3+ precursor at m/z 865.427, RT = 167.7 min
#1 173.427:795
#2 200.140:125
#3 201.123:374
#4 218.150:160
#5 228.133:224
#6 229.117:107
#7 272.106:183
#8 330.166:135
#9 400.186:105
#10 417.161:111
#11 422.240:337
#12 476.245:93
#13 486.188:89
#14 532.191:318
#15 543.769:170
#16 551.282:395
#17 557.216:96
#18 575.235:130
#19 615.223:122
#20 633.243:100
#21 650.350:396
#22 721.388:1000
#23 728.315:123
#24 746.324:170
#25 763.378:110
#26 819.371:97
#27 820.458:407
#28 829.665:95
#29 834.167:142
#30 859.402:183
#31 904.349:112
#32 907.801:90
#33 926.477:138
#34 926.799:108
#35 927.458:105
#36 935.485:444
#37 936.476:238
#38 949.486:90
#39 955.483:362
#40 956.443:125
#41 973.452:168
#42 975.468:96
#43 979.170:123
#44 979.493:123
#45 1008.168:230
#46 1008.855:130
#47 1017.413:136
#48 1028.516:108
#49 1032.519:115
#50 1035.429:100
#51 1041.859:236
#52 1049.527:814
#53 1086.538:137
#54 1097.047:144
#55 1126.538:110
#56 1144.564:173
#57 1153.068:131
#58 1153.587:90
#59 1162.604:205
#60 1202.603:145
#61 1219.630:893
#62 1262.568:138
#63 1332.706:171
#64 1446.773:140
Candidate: ASMPGMMDTILNLGLNDVAVEGFAK
How sure: confident
Modified residues: none
Monoisotopic mass: 2593.2590 Da
Bond coverage: 15 of 24
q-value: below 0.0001
Annotation: 200.140 (y2-H2O); 201.123 (y2-NH3); 218.150 (y2); 228.133 (internal-LN); 229.117 (internal-VE); 272.106 (b3-H2O); 330.166 (internal-DTI); 400.186 (internal-GLND); 417.161 (internal-MPGM); 422.240 (y4); 532.191 (internal-PGMMD); 551.282 (y5); 557.216 (b6-H2O); 575.235 (b6); 650.350 (y6); 721.388 (y7); 820.458 (y8); 935.485 (y9); 1017.413 (b10-H2O); 1035.429 (b10); 1049.527 (y10); 1144.564 (y22-NH3²⁺); 1153.068 (y22²⁺); 1162.604 (y11); 1202.603 (y12-NH3); 1219.630 (y12); 1262.568 (b12); 1332.706 (y13); 1446.773 (y14)

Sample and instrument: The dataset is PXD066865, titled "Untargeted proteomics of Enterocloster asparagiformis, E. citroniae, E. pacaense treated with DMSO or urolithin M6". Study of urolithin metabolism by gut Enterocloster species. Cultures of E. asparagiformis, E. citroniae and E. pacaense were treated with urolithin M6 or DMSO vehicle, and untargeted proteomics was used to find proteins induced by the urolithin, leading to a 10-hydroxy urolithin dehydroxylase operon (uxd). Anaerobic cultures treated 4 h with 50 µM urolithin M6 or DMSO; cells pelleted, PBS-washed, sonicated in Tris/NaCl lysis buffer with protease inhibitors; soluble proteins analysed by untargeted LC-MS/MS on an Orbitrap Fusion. Sample conditions: material: cell lysate; treatment: vehicle (DMSO); time: 4 h. enzyme=trypsin. Instrument for these spectra: Orbitrap Fusion.